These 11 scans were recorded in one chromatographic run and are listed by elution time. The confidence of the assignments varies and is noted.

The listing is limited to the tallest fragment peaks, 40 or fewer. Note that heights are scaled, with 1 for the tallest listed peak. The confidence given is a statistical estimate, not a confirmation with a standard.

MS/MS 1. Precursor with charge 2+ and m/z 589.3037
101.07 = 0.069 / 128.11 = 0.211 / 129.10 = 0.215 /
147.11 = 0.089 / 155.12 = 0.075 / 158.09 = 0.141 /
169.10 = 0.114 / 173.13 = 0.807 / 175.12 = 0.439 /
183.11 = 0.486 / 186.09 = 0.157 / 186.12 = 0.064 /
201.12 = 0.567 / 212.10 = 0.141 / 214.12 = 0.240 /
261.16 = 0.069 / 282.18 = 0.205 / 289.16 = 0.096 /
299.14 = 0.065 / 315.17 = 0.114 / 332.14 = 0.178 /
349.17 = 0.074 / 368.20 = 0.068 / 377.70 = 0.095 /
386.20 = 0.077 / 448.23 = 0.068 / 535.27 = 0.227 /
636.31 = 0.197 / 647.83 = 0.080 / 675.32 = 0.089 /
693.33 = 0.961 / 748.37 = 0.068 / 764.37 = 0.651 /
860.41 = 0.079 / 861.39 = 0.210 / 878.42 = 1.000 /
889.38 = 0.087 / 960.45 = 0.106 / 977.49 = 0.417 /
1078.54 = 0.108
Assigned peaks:
175.12: y1 +R
636.31: y5
693.33: y6 +G
764.37: y7 +A
878.42: y8 +N
977.49: y9 +V
201.12: b2 +VT
158.09: y1-NH3
675.32: y6-H2O
860.41: y8-H2O
861.39: y8-NH3
960.45: y9-NH3
183.11: b2-H2O
282.18: b3-H2O
173.13: a2
186.09: int NA
186.12: int VN-CO
214.12: int VN
315.17: int TVN
386.20: int TVNA
Sequences that fit:
1) VTVNAGSSVM[Carbamidomethyl]R (prob. 0.70)
Observed mass: 1176.593 Da

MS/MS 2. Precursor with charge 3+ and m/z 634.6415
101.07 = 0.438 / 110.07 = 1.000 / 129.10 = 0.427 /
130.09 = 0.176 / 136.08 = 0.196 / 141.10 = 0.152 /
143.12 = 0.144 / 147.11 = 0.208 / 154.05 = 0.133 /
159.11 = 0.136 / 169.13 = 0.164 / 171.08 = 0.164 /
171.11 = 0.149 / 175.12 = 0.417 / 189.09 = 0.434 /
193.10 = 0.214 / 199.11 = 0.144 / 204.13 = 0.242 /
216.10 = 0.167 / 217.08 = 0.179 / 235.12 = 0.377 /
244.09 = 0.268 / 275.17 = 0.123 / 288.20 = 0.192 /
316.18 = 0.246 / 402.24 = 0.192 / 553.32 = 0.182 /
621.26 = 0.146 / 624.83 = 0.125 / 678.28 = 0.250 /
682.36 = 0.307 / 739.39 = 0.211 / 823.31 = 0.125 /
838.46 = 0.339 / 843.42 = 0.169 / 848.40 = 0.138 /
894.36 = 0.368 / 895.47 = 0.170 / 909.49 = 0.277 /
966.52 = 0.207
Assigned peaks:
175.12: y1 +R
288.20: y2 +I
553.32: y4 +QH
682.36: y5 +E
838.46: y7 +GV
909.49: y8 +A
843.42: y15^2
217.08: b2 +SE
894.36: b8
189.09: a2
143.12: int AV-CO
171.11: int AV
678.28: int PEH[Carbamidomethyl]DAA
101.07: imm. Q
110.07: imm. H
Sequences that fit:
1) SEPEH[Carbamidomethyl]DAAVAGVEQHIR (prob. 0.50)
2) SEPE[Carbamidomethyl]HDAAVAGVEQHIR (prob. 0.10)
3) SEPEHD[Carbamidomethyl]AAVAGVEQHIR (prob. 0.10)
Observed mass: 1900.903 Da

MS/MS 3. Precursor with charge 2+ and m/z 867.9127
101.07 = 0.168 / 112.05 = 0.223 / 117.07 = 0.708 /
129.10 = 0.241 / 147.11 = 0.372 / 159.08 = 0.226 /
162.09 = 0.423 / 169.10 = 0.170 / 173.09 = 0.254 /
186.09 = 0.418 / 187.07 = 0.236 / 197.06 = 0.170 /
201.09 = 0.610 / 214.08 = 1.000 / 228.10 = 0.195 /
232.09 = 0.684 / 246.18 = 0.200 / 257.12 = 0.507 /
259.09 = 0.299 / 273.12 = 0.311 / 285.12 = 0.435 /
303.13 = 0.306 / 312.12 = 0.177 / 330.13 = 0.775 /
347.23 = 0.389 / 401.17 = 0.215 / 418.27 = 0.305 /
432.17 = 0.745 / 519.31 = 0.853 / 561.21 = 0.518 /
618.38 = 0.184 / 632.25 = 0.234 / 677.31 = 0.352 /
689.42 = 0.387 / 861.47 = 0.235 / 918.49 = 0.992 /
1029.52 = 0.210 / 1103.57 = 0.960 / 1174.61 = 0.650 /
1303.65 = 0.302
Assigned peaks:
147.11: y1 +K
246.18: y2 +V
347.23: y3 +T
418.27: y4 +A
519.31: y5 +T
618.38: y6 +V
689.42: y7 +A
861.47: y9 +GD
918.49: y10 +G
1103.57: y12 +GQ
1174.61: y13 +A
1303.65: y14 +E
232.09: b2 +[Carbamidomethyl]-SS
303.13: b3 +A
432.17: b4 +E
561.21: b5 +E
632.25: b6 +A
129.10: y1-H2O
1029.52: y11-NH3
214.08: b2-H2O
285.12: b3-H2O
117.07: a1
159.08: int SA
173.09: int TA
186.09: int GQ
187.07: int DA
201.09: int AE
257.12: int AGQ
259.09: int EE
312.12: int AEE-H2O
330.13: int AEE
101.07: imm. Q
Sequences that fit:
1) [Carbamidomethyl]-SSAEEAGQGGDAVTATVK (prob. 0.75)
Observed mass: 1733.811 Da

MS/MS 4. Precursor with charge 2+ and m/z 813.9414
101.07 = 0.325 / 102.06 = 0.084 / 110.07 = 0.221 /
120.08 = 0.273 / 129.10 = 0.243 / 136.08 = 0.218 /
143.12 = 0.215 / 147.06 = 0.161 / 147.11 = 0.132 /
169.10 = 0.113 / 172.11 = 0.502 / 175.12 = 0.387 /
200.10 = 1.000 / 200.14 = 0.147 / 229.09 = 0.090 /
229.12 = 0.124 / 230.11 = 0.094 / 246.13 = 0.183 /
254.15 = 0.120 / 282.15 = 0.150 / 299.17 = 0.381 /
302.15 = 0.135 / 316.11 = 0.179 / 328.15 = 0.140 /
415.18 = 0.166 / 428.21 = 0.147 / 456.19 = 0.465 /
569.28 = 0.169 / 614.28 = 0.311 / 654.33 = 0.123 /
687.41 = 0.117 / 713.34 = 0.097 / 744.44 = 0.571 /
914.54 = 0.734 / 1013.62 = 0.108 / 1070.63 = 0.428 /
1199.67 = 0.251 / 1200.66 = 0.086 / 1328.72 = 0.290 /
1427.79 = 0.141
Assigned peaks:
175.12: y1 +R
687.41: y7
744.44: y8 +G
914.54: y10 +VA
1013.62: y11 +V
1070.63: y12 +G
1199.67: y13 +E
1328.72: y14 +E
1427.79: y15 +V
200.10: b2 +[Carbamidomethyl]-AA
299.17: b3 +V
428.21: b4 +E
614.28: b6 +EG
101.07: a1
172.11: a2
229.12: int VE
230.11: int GTA
316.11: int EEG
415.18: int VEEG
102.06: imm. E
Sequences that fit:
1) [Carbamidomethyl]-AAVEEGVVAGGGTALIR (prob. 0.70)
Observed mass: 1625.868 Da

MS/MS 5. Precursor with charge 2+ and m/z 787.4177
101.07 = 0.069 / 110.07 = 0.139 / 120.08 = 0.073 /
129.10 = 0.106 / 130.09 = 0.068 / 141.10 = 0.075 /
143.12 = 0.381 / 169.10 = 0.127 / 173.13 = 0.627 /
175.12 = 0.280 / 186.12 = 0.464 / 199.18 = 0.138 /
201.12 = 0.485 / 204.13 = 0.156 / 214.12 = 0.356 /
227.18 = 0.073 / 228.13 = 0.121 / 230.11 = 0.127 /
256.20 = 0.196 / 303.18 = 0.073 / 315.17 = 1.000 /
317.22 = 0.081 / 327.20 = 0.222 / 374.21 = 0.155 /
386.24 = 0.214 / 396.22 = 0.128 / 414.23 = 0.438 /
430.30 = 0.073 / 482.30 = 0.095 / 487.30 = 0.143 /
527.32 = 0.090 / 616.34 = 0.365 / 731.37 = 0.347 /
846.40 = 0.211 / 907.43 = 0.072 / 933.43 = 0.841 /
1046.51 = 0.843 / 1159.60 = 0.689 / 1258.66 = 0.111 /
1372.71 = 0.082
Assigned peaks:
175.12: y1 +R
303.18: y2 +Q
374.21: y3 +A
487.30: y4 +L
616.34: y5 +E
731.37: y6 +D
846.40: y7 +D
933.43: y8 +S
327.20: int INV
101.07: imm. Q
Sequences that fit:
1) TINVLVSDDELAQR with an M+1 precursor (prob. 0.50)
2) TINVVLSDDELAQR with an M+1 precursor (prob. 0.50)
Observed mass: 1572.821 Da (M+1 peak)

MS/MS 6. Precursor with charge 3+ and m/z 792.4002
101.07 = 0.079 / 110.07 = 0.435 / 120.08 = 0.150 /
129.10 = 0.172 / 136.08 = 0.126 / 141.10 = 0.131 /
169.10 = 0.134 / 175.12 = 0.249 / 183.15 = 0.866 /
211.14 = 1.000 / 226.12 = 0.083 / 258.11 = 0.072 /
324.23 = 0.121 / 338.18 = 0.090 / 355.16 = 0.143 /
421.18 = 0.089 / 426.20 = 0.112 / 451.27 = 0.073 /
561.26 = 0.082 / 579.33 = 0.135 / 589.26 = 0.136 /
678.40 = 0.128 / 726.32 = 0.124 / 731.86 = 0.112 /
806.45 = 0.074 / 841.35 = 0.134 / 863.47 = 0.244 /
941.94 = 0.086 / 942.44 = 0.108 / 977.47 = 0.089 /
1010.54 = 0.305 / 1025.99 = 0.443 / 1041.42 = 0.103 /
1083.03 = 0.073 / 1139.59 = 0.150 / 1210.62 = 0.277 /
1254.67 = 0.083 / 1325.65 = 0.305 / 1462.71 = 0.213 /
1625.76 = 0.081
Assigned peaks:
175.12: y1 +R
338.18: y2 +Y
451.27: y3 +I
579.33: y4 +Q
678.40: y5 +V
806.45: y6 +Q
863.47: y7 +G
1010.54: y8 +F
1139.59: y9 +E
1210.62: y10 +A
1325.65: y11 +D
1462.71: y12 +H
731.86: y12^2
1625.76: y13 +Y
941.94: y16^2 +GEA
977.47: y17^2 +A
1025.99: y18^2 +P
211.14: b2 +LP
324.23: b3 +L
183.15: a2
141.10: int PA-CO
169.10: int PA
226.12: int PAG
258.11: int AGE
355.16: int PAGE
426.20: int PAGEA
589.26: int PAGEAY
101.07: imm. Q
110.07: imm. H
120.08: imm. F
136.08: imm. Y
942.44: y16^2 M+1
Sequences that fit:
1) LPLPAGEAYHDAEFGQVQIYR with an M+1 precursor (prob. 0.99)
Modifications: none; Explained intensity: 89%; Observed mass: 2374.179 Da (M+1 peak)

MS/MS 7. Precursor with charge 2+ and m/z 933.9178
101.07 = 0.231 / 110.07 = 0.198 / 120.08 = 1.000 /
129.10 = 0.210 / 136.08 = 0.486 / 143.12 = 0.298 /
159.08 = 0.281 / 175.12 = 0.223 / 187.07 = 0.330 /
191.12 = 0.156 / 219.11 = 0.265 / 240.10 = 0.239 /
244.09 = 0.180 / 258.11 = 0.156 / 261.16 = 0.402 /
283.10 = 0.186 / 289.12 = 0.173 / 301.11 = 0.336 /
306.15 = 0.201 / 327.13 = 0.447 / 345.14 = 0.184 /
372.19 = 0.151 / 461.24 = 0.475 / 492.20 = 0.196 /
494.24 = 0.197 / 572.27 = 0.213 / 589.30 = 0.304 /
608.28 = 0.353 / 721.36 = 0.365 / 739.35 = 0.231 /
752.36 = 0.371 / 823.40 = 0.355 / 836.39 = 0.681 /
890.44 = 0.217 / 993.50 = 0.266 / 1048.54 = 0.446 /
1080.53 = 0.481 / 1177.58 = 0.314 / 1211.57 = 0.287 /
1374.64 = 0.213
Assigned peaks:
261.16: y2 +NK
461.24: y4 +AE
589.30: y5 +Q
752.36: y6 +Y
823.40: y7 +A
993.50: y9 +GL
1080.53: y10 +S
1211.57: y11 +M
1374.64: y12 +Y
187.07: b2 +DA
345.14: b4 +TG
129.10: y1-H2O
372.19: y3-H2O
572.27: y5-NH3
327.13: b4-H2O
159.08: a2
244.09: int EN
306.15: int TGF
101.07: imm. Q
120.08: imm. F
136.08: imm. Y
Sequences that fit:
1) DATGFYMSGLAYQAENK with an M+1 precursor (prob. 0.90)
Modifications: none; Explained intensity: 57%; Observed mass: 1865.821 Da (M+1 peak)

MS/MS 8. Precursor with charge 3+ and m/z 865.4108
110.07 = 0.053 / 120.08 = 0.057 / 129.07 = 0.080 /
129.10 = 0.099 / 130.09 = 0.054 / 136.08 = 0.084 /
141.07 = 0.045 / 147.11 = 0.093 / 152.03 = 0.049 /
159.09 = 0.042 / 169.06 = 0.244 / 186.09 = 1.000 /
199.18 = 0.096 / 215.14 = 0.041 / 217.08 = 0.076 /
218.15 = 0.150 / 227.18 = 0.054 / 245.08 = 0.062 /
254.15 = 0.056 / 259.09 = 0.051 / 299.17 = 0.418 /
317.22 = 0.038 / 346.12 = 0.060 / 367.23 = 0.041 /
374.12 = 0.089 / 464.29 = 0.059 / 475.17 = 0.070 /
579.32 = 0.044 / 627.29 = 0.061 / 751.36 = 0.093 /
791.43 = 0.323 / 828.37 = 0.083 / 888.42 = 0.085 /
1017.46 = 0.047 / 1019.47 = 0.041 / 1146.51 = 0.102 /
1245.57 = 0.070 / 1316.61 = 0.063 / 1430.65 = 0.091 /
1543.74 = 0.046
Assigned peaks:
147.11: y1 +K
218.15: y2 +A
317.22: y3 +V
579.32: y5 +DF
751.36: y7 +GD
888.42: y8 +H
1017.46: y9 +E
1146.51: y10 +E
1245.57: y11 +V
1316.61: y12 +A
1430.65: y13 +N
1543.74: y14 +L
186.09: b2 +GQ
299.17: b3 +L
129.10: y1-H2O
130.09: y1-NH3
169.06: b2-NH3
199.18: int LL-CO
215.14: int LT
217.08: int TD
227.18: int LL
245.08: int DE
259.09: int EE
346.12: int TDE
374.12: int DEE
475.17: int TDEE
110.07: imm. H
120.08: imm. F
136.08: imm. Y
Sequences that fit:
1) GQLLTDEEYLNAVEEHGDDFVAK with an M+2 precursor (prob. 0.99)
Modifications: none; Explained intensity: 80%; Observed mass: 2593.211 Da (M+2 peak)

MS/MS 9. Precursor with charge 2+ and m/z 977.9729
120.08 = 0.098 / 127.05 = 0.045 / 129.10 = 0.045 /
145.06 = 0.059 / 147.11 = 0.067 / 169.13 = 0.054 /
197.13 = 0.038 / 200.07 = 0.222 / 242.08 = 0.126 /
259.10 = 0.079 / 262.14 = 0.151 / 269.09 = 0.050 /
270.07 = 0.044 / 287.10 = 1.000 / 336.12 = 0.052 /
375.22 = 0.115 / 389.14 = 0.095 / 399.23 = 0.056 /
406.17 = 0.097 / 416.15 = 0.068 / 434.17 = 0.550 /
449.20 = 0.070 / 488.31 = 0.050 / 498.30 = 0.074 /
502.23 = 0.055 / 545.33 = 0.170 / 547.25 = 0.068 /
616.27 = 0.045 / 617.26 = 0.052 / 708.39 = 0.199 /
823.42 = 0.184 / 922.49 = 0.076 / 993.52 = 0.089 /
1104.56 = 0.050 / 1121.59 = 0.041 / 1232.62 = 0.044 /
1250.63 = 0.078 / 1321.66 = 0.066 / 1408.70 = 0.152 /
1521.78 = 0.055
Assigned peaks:
147.11: y1 +K
262.14: y2 +D
375.22: y3 +I
488.31: y4 +L
545.33: y5 +G
708.39: y6 +Y
823.42: y7 +D
922.49: y8 +V
993.52: y9 +A
1121.59: y10 +Q
1250.63: y11 +E
1321.66: y12 +A
1408.70: y13 +S
1521.78: y14 +L
287.10: b2 +[Carbamidomethyl]-DN
434.17: b3 +F
547.25: b4 +L
129.10: y1-H2O
1104.56: y10-NH3
1232.62: y11-H2O
269.09: b2-H2O
270.07: b2-NH3
416.15: b3-H2O
616.27: b5-H2O
617.26: b5-NH3
145.06: a1
259.10: a2
406.17: a3
336.12: int DYG
449.20: int AVDY
120.08: imm. F
Sequences that fit:
1) [Carbamidomethyl]-DNFLSAEQAVDYGLIDK (prob. 0.60)
2) D[Carbamidomethyl]NFLSAEQAVDYGLIDK (prob. 0.10)
Observed mass: 1953.931 Da

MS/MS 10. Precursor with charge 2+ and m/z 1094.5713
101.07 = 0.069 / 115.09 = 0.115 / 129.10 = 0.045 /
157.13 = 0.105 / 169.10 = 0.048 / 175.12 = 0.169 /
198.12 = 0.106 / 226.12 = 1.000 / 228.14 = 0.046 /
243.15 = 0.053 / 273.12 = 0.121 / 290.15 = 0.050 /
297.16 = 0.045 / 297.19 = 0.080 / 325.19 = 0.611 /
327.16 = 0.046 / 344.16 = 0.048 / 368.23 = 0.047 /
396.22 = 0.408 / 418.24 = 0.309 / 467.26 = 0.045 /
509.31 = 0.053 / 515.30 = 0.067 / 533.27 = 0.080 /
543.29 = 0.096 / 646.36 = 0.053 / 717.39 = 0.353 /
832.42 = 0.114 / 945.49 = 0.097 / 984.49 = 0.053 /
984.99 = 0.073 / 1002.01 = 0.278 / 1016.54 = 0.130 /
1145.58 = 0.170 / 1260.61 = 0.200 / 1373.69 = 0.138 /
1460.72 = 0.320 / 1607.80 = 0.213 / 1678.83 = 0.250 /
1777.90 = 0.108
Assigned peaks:
175.12: y1 +R
290.15: y2 +D
418.24: y3 +K
533.27: y4 +D
646.36: y5 +L
717.39: y6 +A
832.42: y7 +D
945.49: y8 +L
1016.54: y9 +A
1145.58: y10 +E
1260.61: y11 +D
1373.69: y12 +L
1460.72: y13 +S
1607.80: y14 +F
1678.83: y15 +A
1777.90: y16 +V
1002.01: y18^2 +PQ
509.31: b5
273.12: y2-NH3
157.13: a2
198.12: int PQ-CO
226.12: int PQ
228.14: int QV
325.19: int PQV
396.22: int PQVA
543.29: int PQVAF
101.07: imm. Q
Sequences that fit:
1) AIPQVAFSLDEALDALDKDR with an M+1 precursor (prob. 0.99)
Modifications: none; Explained intensity: 88%; Observed mass: 2187.128 Da (M+1 peak)

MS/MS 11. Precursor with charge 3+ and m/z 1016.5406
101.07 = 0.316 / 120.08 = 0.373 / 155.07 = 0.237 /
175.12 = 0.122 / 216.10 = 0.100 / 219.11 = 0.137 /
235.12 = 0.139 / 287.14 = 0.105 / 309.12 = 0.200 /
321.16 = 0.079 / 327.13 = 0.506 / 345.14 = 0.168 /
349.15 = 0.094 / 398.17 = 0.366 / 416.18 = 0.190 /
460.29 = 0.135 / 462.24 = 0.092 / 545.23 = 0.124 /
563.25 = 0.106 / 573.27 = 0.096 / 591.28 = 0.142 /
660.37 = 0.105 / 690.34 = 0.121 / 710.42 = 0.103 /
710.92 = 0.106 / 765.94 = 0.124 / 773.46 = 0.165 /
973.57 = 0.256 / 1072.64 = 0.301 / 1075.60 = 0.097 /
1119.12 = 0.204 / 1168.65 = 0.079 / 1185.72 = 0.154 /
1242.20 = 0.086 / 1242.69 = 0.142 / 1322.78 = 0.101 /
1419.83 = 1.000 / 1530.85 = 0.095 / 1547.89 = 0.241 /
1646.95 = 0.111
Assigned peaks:
175.12: y1 +R
460.29: y4 +TAI
660.37: y6 +AE
773.46: y7 +L
973.57: y9 +TV
1072.64: y10 +V
1185.72: y11 +L
1322.78: y12 +H
1419.83: y13 +P
710.42: y13^2
1547.89: y14 +Q
1646.95: y15 +V
1075.60: y20^2
1119.12: y21^2 +S
1168.65: y22^2 +V
345.14: b3 +ESQ
416.18: b4 +A
563.25: b5 +F
1530.85: y14-NH3
765.94: y14-NH3^2
327.13: b3-H2O
398.17: b4-H2O
545.23: b5-H2O
216.10: int SQ
219.11: int AF
235.12: int PH
287.14: int SQA
349.15: int SGGF
101.07: imm. Q
120.08: imm. F
710.92: y13^2 M+1
Sequences that fit:
1) ESQAFFVSGGFLEVQPHLVTVLAETAIR with an M+2 precursor (prob. 0.99)
Modifications: none; Explained intensity: 84%; Observed mass: 3046.600 Da (M+2 peak)

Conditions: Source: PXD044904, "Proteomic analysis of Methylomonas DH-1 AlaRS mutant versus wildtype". The sample derives from Methylomonas sp. Cell lysate proteins (100 µg) in TEAB reduced with DTT, alkylated with IAA, trypsin-digested, desalted on Oasis HLB; nanoLC on PepMap C18 50 cm, 130 min gradient; Q Exactive Plus positive mode, data-dependent top 12. Sample details: strain: DH-1; material: cells; medium: nitrate mineral salts medium with 20% methane. Digestion was done with trypsin. Spectra from Q Exactive Plus, fragmentation method HCD.